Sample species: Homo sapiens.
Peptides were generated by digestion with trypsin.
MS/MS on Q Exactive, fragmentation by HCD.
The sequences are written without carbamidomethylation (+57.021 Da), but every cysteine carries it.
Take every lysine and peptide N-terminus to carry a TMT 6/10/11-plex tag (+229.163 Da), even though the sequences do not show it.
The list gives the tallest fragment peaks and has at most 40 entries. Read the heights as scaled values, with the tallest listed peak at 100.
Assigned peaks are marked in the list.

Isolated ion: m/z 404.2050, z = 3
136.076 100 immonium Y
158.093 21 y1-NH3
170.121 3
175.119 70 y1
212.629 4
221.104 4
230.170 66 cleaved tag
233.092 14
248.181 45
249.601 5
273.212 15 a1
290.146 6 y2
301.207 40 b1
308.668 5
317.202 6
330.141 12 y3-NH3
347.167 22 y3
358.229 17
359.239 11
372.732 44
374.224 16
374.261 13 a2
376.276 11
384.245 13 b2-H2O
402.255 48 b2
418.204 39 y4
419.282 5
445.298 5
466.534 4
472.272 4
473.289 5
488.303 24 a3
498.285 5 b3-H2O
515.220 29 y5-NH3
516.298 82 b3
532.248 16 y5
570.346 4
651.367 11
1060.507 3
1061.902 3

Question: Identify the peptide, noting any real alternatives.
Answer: ATNYNAGDR (99%)

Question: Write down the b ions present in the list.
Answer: b1, b2 and b3.

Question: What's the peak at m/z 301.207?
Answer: Assignment for m/z 301.207: b1, i.e. the first residue (A), charge 1+.

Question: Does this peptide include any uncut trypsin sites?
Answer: No.